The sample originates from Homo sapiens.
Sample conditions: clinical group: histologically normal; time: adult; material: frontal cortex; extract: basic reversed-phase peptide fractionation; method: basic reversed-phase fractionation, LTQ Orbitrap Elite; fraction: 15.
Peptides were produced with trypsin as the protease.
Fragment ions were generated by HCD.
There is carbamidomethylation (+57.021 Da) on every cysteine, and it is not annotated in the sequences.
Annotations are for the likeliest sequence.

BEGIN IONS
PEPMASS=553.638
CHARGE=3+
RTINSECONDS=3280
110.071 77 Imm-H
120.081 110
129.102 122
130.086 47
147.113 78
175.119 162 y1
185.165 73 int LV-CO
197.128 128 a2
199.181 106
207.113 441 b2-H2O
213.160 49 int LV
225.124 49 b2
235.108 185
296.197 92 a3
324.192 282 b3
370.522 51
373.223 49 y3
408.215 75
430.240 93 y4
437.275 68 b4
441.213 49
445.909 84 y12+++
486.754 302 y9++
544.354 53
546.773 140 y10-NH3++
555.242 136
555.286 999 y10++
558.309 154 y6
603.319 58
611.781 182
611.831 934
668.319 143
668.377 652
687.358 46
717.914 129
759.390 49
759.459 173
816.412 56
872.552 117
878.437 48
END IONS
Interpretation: (pyro)-QLVLLHREEGAGPTR, high, 99%
PTMs: cyclisation to pyroglutamate on the N-terminus
Elemental formula: C72H119N23O22
Order taken from the database: Q1-L2, R7-E9, G10-A11, P13-T14